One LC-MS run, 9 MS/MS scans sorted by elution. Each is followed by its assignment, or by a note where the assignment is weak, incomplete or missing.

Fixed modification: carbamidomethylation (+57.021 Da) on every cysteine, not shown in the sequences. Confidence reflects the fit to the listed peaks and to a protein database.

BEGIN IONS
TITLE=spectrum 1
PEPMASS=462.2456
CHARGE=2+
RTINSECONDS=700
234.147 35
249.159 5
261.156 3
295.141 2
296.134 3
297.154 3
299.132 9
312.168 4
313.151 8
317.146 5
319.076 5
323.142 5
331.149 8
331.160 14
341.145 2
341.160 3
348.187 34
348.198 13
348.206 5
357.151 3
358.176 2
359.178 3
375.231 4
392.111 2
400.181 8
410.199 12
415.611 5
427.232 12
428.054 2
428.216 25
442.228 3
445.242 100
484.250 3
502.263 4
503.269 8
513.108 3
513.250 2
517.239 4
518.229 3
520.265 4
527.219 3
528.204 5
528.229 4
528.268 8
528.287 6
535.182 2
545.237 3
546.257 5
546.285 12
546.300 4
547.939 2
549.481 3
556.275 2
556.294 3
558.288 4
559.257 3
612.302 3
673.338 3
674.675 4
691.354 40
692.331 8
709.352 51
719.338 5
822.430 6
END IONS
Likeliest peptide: TLYTPNSK (0.95)
PTMs: none
Chemical formula: C41H66N10O14
Backbone bonds with an ion: 6 of 7
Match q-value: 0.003
Residues the ladder does not order: S7-K8
Peak identities: 445.242 (y4), 709.352 (y6), 691.354 (y6-H2O), 234.147 (y2), 348.187 (y3), 428.216 (y4-NH3), 331.160 (y3-NH3), 427.232 (y4-H2O), 546.285 (y5), 313.151 (internal TPN), 400.181 (internal TPNS), 692.331 (y6-NH3), 528.287 (y5-H2O), 822.430 (y7), 558.288 (b5-H2O), 295.141 (internal TPN-H2O)

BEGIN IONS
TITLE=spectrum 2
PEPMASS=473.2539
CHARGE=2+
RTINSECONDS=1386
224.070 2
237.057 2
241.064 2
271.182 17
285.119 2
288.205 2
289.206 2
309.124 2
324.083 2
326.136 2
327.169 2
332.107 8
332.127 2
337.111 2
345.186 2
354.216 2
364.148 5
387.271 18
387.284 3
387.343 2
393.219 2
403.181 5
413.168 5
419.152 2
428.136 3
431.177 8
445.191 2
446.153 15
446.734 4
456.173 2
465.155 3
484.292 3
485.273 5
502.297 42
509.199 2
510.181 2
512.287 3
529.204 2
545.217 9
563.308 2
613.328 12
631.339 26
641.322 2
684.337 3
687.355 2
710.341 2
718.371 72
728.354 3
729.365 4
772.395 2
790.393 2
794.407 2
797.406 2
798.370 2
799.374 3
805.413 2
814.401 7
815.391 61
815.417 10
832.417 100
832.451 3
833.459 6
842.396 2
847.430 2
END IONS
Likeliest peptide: INSEDVIR (0.98)
PTMs: none
Chemical formula: C39H68N12O15
Backbone bonds with an ion: 6 of 7
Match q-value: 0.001
Residues the ladder does not order: I7-R8
Peak identities: 832.417 (y7), 718.371 (y6), 815.391 (y7-NH3), 502.297 (y4), 631.339 (y5), 387.271 (y3), 446.153 (internal NSED), 613.328 (y5-H2O), 332.107 (internal SED), 431.177 (internal SEDV), 814.401 (y7-H2O), 485.273 (y4-NH3), 484.292 (y4-H2O), 288.205 (y2)

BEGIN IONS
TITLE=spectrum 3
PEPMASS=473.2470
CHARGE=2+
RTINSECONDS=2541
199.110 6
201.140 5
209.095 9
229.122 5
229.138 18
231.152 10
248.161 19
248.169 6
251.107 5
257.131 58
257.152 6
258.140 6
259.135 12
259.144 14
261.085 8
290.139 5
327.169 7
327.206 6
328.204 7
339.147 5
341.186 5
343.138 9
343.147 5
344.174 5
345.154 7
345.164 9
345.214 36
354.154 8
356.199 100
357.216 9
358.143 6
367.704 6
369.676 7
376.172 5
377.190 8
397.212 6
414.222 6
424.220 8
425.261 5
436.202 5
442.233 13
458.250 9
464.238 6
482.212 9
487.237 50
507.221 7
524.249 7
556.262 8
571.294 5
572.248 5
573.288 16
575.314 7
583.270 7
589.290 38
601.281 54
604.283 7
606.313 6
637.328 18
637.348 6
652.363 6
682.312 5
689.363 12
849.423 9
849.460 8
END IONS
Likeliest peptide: unassigned

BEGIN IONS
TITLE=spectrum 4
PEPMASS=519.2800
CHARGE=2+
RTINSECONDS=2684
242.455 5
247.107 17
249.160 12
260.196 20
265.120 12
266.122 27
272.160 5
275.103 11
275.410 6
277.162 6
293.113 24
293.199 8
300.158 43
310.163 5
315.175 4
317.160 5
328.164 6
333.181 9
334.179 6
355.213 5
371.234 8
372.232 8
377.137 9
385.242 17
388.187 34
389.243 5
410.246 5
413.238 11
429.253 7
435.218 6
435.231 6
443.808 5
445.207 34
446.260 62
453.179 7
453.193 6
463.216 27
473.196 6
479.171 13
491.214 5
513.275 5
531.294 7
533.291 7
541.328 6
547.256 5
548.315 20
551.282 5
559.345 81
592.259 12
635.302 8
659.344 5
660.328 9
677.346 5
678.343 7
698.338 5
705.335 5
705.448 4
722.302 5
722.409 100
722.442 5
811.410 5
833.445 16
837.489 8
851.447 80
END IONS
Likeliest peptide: SVEYLGELK (0.98)
PTMs: none
Chemical formula: C47H76N10O16
Backbone bonds with an ion: 6 of 8
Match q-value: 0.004
Residues the ladder does not order: S1-V2, L8-K9
Peak identities: 722.409 (y6), 559.345 (y5), 851.447 (y7), 446.260 (y4), 463.216 (internal EYLG), 293.113 (internal EY), 260.196 (y2), 833.445 (y7-H2O), 265.120 (internal EY-CO), 413.238 (internal LGEL), 275.103 (internal EY-H2O), 541.328 (y5-H2O), 389.243 (y3)

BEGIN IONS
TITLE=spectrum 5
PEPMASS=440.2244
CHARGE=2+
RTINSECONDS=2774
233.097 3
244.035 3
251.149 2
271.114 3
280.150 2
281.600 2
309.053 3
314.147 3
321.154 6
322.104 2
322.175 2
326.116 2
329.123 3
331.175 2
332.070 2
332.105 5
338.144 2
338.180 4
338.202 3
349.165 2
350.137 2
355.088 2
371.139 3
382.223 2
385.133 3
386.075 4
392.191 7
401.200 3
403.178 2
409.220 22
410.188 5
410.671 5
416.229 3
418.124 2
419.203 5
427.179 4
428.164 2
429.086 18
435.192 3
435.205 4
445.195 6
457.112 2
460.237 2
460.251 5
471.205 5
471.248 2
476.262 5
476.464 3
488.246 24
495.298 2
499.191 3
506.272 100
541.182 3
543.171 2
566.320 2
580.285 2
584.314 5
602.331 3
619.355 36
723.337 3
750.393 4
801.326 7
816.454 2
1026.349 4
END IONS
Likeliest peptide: EMLPSFR (0.70)
Peak identities: 506.272 (y4), 619.355 (y5), 409.220 (y3), 392.191 (y3-NH3), 750.393 (y6), 602.331 (y5-NH3), 233.097 (a2)

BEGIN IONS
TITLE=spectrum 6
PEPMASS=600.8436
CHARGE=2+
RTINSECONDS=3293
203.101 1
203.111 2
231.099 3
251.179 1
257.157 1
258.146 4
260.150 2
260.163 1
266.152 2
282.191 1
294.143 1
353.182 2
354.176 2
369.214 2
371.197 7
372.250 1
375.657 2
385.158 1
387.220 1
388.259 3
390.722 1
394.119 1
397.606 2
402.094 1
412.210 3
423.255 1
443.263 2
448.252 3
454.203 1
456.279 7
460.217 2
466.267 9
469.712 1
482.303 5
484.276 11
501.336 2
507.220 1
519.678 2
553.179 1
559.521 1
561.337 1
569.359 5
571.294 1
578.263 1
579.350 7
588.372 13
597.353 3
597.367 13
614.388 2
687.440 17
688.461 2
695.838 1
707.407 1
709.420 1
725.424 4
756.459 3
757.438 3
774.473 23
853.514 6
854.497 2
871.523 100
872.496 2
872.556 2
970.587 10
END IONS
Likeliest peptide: TEVPSVSLLQK (0.95)
PTMs: none
Chemical formula: C53H93N13O18
Backbone bonds with an ion: 7 of 10
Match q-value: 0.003
Residues the ladder does not order: T1-E2, L9-K11
Peak identities: 871.523 (y8), 774.473 (y7), 687.440 (y6), 588.372 (y5), 484.276 (internal PSVSL), 970.587 (y9), 853.514 (y8-H2O), 258.146 (y2-NH3), 757.438 (y7-NH3), 388.259 (y3), 756.459 (y7-H2O), 231.099 (b2), 501.336 (y4), 854.497 (y8-NH3), 203.101 (a2)

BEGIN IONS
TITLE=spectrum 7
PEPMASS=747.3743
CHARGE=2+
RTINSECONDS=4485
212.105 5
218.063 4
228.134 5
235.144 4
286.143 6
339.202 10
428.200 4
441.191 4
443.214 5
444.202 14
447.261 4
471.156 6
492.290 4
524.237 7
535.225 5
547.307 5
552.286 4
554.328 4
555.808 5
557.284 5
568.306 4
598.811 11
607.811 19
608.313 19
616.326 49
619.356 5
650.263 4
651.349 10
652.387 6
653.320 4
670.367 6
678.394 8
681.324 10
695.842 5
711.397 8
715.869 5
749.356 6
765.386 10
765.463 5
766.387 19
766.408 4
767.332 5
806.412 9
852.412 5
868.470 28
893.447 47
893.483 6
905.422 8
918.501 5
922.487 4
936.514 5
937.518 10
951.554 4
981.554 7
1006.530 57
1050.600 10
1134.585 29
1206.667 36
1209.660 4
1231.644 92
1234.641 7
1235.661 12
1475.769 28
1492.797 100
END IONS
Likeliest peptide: DFPQLQNDTFLR (0.98)
PTMs: none
Chemical formula: C67H100N18O21
Backbone bonds with an ion: 6 of 11
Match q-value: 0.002
Residues the ladder does not order: D1-F2, D8-R12
Peak identities: 1231.644 (y10), 1006.530 (y8), 616.326 (y10^2), 893.447 (y7), 1134.585 (y9), 608.313 (y10-NH3^2 M+1), 607.811 (y10-NH3^2), 765.386 (y6), 651.349 (y5), 339.202 (internal PQL)

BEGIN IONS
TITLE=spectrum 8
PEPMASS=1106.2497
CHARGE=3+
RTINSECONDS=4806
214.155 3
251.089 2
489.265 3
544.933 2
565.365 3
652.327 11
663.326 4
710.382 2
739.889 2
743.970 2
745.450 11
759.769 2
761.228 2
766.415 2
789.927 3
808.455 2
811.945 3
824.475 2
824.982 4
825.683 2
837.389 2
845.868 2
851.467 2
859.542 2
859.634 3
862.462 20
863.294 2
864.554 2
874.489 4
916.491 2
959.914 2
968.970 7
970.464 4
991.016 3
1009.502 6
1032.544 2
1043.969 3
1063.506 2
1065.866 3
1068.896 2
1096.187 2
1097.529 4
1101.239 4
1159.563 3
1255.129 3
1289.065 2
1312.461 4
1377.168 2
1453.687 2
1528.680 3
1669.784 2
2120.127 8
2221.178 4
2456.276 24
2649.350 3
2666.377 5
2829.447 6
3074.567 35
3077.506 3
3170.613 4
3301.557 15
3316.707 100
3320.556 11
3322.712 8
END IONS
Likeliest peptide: LQPLLNEKPVTFPGLTDQQTSM(ox)PLYQDVK (0.90)
PTMs: oxidation on M22
Chemical formula: C149H238N36O47S
Backbone bonds with an ion: 13 of 28
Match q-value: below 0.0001
Residues the ladder does not order: L1-L5, N6-E7, K8-F12, P13-L15, T16-D17, P23-L24, Q26-V28
Peak identities: 3316.707 (precursor), 862.462 (y7), 652.327 (y5), 2120.127 (b19), 968.970 (y17^2), 1009.502 (y8), 2221.178 (b20), 663.326 (y11^2), 824.982 (b15^2 M+1), 3170.613 (b28), 565.365 (b5), 489.265 (y4), 1255.129 (y22^2), 214.155 (a2), 1453.687 (y12), 824.475 (b15^2), 808.455 (b7), 1669.784 (y14)

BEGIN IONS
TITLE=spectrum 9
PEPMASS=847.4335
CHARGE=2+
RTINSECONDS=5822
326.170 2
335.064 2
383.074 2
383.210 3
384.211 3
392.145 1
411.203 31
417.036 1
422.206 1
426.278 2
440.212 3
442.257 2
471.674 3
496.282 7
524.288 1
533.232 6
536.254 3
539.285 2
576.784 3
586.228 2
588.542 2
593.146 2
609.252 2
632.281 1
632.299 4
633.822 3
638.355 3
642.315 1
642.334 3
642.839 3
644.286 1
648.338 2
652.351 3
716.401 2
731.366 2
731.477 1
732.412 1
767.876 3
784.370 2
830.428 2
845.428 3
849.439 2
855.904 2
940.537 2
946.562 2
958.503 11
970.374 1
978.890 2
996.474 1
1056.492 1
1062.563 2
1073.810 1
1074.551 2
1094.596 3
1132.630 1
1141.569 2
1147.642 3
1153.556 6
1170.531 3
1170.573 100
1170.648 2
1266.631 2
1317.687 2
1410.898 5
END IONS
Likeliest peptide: no peptide assigned

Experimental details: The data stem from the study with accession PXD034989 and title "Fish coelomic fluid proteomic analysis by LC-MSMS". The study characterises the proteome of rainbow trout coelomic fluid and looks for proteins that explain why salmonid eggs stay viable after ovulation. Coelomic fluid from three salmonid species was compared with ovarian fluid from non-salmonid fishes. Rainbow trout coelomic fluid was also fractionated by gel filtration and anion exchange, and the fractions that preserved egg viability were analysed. Proteolytic enzyme: trypsin. Spectrometer: timsTOF Pro.